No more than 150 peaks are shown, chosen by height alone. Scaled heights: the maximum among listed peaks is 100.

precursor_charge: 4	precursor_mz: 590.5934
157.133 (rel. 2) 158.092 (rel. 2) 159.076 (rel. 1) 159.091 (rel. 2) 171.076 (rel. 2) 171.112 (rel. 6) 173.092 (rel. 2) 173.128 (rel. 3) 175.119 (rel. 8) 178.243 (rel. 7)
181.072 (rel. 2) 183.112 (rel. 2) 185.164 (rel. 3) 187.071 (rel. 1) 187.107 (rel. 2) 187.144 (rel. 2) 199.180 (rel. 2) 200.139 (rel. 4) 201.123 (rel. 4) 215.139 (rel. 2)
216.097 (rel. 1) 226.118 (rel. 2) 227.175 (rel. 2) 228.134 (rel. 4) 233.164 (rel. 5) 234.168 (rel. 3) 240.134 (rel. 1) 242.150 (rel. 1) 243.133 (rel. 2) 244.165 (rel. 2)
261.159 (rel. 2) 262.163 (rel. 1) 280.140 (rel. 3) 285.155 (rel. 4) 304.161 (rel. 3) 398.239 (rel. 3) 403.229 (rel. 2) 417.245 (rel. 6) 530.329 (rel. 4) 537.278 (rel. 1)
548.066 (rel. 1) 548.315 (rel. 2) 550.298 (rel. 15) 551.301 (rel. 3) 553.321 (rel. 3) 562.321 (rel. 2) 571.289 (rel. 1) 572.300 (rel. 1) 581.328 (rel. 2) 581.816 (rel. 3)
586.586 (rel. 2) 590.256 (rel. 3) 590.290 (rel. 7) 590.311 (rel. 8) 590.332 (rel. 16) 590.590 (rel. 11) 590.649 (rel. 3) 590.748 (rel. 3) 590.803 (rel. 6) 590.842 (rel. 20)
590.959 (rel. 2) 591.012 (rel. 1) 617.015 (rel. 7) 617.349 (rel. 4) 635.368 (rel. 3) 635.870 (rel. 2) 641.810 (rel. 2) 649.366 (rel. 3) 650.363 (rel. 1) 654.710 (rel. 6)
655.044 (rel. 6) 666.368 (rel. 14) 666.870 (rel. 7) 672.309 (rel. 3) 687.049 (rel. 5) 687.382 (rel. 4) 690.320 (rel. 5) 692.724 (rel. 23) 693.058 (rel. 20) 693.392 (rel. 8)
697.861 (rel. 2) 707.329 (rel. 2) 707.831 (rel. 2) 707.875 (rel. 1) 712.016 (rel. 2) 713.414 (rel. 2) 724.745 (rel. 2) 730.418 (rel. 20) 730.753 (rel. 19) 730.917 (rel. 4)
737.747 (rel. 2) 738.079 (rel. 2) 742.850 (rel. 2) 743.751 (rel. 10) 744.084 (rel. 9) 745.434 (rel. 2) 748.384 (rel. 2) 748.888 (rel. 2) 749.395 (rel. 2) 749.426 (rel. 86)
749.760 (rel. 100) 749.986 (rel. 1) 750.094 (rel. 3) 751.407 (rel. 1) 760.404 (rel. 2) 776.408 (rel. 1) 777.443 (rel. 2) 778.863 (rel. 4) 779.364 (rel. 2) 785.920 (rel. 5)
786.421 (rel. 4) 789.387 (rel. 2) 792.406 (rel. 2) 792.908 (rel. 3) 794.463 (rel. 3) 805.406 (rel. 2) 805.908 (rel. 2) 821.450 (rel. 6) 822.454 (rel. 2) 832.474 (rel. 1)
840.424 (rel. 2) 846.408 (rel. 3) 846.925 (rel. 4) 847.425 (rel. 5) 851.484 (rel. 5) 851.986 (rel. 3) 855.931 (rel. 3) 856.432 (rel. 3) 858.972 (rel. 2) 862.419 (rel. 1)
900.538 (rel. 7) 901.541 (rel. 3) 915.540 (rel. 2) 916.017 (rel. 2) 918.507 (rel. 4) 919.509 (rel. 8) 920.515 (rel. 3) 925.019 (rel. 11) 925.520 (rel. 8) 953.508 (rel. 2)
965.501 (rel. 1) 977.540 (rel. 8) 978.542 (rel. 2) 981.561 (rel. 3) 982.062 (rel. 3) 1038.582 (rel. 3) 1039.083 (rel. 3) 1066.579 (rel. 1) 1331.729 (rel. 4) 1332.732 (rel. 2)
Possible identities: {"IGLNLFNKKPEKGVQYLIER": "high"}
Calculated monoisotopic mass: 2358.3424 Da; Mass error: +0.9 ppm; Bonds covered: 16 of 19; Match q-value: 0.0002; Protein match: IQ motif and SEC7 domain-containing protein 1 (IQSEC1, Q6DN90); Residues: 530-549; Species: Homo sapiens; Neutral mass: 2358.344 Da; Order taken from the database: P10-E11, G13-V14, Q15-Y16
What each peak is:
y19³⁺ iso1 749.760
y19³⁺ 749.426
y17³⁺ 692.724
y12²⁺ 730.418
y17³⁺ iso1 693.058
y11²⁺ 666.368
prec⁴⁺ 590.590
y15²⁺ 925.019
y1 175.119
y17³⁺ iso2 693.392
y8 977.540
y15²⁺ iso1 925.520
y11²⁺ iso1 666.870
y15³⁺ 617.015
b2 171.112
y6 821.450
y16³⁺ iso1 655.044
y16³⁺ 654.710
y3 417.245
internal LF-CO 233.164
y14²⁺ 851.484
y11 1331.729
internal LN 228.134
y15³⁺ iso1 617.349
internal GLN 285.155
y4 530.329
y12²⁺ iso1 730.917
internal LN-CO 200.139
y17²⁺ 1038.582
y14²⁺ iso1 851.986
y16²⁺ 981.561
y9²⁺ 553.321
y13²⁺ 794.463
y2 304.161
y17²⁺ iso1 1039.083
y16²⁺ iso1 982.062
b4 398.239
y19³⁺ iso2 750.094
y8 iso1 978.542
y15-H2O²⁺ 916.017
internal LI-CO 199.180
internal LF 261.159
y1-NH3 158.092
internal IE-CO 215.139
y19⁴⁺ 562.321
y6 iso1 822.454
y18⁴⁺ iso1 548.315
internal LI 227.175
y11 iso1 1332.732
internal IE 243.133
y18⁴⁺ 548.066

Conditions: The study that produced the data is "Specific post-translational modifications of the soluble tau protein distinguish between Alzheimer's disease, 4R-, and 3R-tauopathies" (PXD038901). The sample comes from Homo sapiens. Sample conditions: material: post mortem brain cortex. Digested with trypsin. The spectra come from Orbitrap Fusion Lumos, and fragmentation was by HCD.